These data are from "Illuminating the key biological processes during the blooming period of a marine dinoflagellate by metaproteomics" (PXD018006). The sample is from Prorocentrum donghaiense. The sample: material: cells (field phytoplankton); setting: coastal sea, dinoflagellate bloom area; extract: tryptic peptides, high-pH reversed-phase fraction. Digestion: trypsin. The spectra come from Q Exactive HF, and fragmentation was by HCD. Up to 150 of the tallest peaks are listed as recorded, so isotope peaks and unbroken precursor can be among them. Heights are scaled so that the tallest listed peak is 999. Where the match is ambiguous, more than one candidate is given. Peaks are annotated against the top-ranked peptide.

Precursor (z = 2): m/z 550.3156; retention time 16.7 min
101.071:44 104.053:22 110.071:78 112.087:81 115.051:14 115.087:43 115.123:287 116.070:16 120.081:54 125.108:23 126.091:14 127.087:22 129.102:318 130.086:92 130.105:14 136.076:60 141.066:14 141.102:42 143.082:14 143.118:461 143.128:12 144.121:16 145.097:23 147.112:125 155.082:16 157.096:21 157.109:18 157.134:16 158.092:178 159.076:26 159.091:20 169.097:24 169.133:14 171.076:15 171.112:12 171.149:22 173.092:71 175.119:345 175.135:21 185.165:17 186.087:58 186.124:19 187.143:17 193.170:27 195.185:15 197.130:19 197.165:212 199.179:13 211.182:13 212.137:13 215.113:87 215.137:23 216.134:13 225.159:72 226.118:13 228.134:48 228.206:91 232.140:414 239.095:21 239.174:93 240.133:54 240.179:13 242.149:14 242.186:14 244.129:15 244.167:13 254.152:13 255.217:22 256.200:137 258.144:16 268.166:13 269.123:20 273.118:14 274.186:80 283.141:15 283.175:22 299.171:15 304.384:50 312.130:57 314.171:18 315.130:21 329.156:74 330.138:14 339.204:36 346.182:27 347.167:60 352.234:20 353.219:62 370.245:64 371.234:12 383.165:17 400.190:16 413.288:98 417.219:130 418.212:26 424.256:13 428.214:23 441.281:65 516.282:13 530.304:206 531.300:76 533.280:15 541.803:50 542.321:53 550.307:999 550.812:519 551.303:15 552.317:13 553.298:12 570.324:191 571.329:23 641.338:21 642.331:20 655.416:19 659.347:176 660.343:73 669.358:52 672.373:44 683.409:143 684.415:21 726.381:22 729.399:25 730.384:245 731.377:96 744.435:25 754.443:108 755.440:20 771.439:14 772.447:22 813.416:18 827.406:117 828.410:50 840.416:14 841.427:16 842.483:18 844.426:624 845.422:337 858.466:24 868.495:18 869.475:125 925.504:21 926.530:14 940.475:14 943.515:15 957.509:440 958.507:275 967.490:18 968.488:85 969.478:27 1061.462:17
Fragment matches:
m/z 175.12: y1
m/z 232.14: y2
m/z 346.18: y3
m/z 417.22: y4
m/z 530.30: y5
m/z 659.35: y6
m/z 730.38: y7
m/z 844.43: y8
m/z 957.51: y9
m/z 256.20: b2
m/z 370.25: b3
m/z 441.28: b4
m/z 570.32: b5
m/z 683.41: b6
m/z 754.44: b7
m/z 868.50: b8
m/z 925.50: b9
m/z 157.11: y1-18
m/z 158.09: y1-17
m/z 215.11: y2-17
m/z 329.16: y3-17
m/z 400.19: y4-17
m/z 641.34: y6-18
m/z 827.41: y8-17
m/z 940.48: y9-17
m/z 239.17: b2-17
m/z 352.23: b3-18
m/z 353.22: b3-17
m/z 424.26: b4-17
m/z 552.32: b5-18
m/z 553.30: b5-17
m/z 115.12: a1
m/z 228.21: a2
m/z 413.29: a4
m/z 655.42: a6
m/z 541.80: parent-17(2+)
m/z 186.09: int(NA)
m/z 228.13: int(LN)
m/z 299.17: int(LNA)
m/z 314.17: int(AEI)
m/z 315.13: int(NAE)
m/z 428.21: int(LNAE)
m/z 112.09: imm R-17
m/z 240.18: b2-17 M+1
m/z 571.33: b5 M+1
m/z 684.42: b6 M+1
m/z 755.44: b7 M+1
m/z 828.41: y8-17 M+1
m/z 845.42: y8 M+1
m/z 958.51: y9 M+1
Assignment: K[Methyl]LNAEIANGR
Confidence: 45%
Could also be: K[Methyl]LNAELANGR (prob. 45%)